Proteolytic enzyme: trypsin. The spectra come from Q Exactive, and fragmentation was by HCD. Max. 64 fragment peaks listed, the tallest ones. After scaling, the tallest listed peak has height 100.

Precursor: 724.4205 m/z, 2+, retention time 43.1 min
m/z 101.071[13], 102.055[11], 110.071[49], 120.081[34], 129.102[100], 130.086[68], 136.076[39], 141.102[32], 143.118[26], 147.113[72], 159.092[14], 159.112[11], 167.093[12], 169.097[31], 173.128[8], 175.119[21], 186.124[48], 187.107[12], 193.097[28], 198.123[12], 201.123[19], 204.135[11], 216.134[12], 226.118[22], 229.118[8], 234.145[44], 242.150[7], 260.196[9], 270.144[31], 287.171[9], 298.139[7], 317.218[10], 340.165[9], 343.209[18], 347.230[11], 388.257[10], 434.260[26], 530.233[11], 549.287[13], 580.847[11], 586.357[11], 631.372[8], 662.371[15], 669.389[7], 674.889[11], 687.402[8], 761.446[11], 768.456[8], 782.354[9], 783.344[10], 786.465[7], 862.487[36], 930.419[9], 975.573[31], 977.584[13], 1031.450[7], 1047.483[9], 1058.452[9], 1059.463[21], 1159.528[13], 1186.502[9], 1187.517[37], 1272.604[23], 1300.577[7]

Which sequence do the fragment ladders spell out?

Precursor m/z 724.4205, charge 2+, neutral mass 1446.826 Da.

For the y series, read from the C-terminus and start from water plus a proton (19.018):
y1 147.113: +128.095 = K
y2 234.145: +87.032 = S
y3 347.230: +113.085 = L/I
y4 434.260: +87.030 = S
y5 549.287: +115.027 = D
y6 662.371: +113.084 = L/I
y7 761.446: +99.075 = V
y8 862.487: +101.041 = T
y9 975.573: +113.086 = L/I
Remaining mass between the last y ion and MH+: 472.26 = an unassigned stretch

The b ions, taken from the N-terminus, build up from a proton (1.007):
b2 187.107: +186.100 = a gap consistent with S + V
b 586.357: +399.250 = an unassigned stretch
b 687.402: +101.045 = T
b 786.465: +99.063 = V

Given the precursor mass, the b ion at 187.107 and the y ion at 975.573 break bonds that are 286.16 apart: an unassigned stretch

So far the sequence reads [186.100 Da][286.16 Da]LTVLDSLSK, with masses in place of the unread parts. Each L may be isoleucine.

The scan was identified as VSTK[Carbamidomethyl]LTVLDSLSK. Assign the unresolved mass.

The gap of 186.100 is VS, calculated 186.100.
The gap of 286.16 is TK[Carbamidomethyl], calculated 286.164.
The whole peptide comes to 1446.829 Da, against 1446.826 measured.

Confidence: 90%
Identified fragments:
129.102	y1-H2O
147.113	y1
130.086	y1-NH3
234.145	y2
862.487	y8
169.097	b2-H2O
270.144	b3-H2O
975.573	y9
434.260	y4
662.371	y6
549.287	y5
216.134	y2-H2O
187.107	b2
586.357	b5
580.847	y10²⁺
159.112	a2
761.446	y7
674.889	y12²⁺
347.230	y3
631.372	y11²⁺
687.402	b6
768.456	b7-H2O
786.465	b7
669.389	b6-H2O